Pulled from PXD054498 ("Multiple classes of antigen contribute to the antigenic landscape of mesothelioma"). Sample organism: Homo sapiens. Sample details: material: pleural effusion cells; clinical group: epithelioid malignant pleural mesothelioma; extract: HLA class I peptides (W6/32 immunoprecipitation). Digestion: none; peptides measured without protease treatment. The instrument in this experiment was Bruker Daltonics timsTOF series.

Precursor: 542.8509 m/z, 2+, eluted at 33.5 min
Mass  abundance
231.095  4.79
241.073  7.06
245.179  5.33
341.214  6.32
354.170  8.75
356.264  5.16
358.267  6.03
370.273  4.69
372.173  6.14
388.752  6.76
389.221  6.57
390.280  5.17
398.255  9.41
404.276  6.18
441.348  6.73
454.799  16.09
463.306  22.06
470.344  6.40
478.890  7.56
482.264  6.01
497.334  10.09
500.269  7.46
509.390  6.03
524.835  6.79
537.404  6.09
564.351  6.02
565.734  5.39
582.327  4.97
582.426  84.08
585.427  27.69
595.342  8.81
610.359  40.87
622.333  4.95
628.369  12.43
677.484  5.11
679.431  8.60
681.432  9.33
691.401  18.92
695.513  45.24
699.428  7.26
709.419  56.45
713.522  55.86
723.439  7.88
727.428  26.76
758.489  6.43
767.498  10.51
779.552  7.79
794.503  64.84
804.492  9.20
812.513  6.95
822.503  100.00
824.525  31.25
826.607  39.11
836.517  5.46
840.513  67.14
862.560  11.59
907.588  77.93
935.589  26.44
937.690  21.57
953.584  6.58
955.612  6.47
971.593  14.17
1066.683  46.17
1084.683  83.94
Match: EEIKKVLLL
Estimated probability: 99%
Modified residues: none | Molecular formula: C51H93N11O14 | Calculated mass: 1083.6903 Da | Share of listed intensity explained: 47% | Source protein: Protein Daple (CCDC88C, Q9P219) | Species: Homo sapiens
Annotation:
- b7-H2O, 822.503
- parent, 1084.683
- b7, 840.513
- b6-H2O, 709.419
- y6, 713.522
- b5-H2O, 610.359
- y7, 826.607
- y5, 585.427
- b6, 727.428
- b8-H2O, 935.589
- b5, 628.369
- b4, 500.269
- a6, 699.428
- a7, 812.513
- b8, 953.584
- b3, 372.173
- y3, 358.267
- internal-KKV, 356.264
- a2, 231.095
- internal-IKK, 370.273